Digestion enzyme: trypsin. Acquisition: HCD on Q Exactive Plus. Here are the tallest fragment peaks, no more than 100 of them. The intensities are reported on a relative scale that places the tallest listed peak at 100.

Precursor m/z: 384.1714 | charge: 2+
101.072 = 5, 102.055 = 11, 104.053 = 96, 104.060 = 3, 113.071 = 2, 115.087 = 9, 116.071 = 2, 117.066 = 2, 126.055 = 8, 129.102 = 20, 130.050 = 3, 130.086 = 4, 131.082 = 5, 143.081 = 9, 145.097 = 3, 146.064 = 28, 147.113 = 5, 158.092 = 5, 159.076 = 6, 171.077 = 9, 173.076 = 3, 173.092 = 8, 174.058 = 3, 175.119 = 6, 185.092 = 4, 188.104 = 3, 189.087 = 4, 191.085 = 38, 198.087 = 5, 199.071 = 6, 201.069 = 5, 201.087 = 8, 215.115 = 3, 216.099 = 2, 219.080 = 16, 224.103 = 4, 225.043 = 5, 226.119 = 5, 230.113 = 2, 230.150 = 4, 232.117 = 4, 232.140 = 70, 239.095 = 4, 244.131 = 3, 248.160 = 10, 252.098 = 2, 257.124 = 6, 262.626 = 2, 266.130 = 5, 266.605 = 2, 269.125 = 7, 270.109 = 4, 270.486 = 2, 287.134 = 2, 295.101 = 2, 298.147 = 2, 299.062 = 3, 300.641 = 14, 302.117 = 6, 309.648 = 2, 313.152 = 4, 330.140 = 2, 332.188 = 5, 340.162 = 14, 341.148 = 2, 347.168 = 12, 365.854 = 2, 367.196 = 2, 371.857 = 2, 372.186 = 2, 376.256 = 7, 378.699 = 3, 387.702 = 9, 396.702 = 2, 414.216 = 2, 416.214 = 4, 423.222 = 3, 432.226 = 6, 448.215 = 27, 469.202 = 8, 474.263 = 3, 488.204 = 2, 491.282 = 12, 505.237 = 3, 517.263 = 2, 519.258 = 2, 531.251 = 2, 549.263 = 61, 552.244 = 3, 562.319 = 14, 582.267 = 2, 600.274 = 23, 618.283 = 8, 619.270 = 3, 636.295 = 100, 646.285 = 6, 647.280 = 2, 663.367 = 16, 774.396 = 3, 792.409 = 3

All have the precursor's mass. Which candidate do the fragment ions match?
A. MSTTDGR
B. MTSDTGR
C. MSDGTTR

MSTTDGR, candidate A.

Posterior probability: 99%
Assigned peaks:
104.053	immonium M
158.092	y1-17
171.077	internal ST-18
175.119	y1
189.087	internal ST
191.085	a2
201.069	b2-18
215.115	y2-17
216.099	y4-17(2+)
219.080	b2
232.140	y2
266.130	y5-18(2+)
302.117	b3-18
309.648	y6-18(2+)
330.140	y3-17
347.168	y3
448.215	y4
531.251	y5-18
549.263	y5
618.283	y6-18
619.270	y6-17
636.295	y6
Probably mixed in: QSAAETADKTK (3+, m/z 383.86): y1 147.113, y2 248.160, b3 287.134, y3 376.256, y4 491.282, y5 562.319, y6 663.367, y7 792.409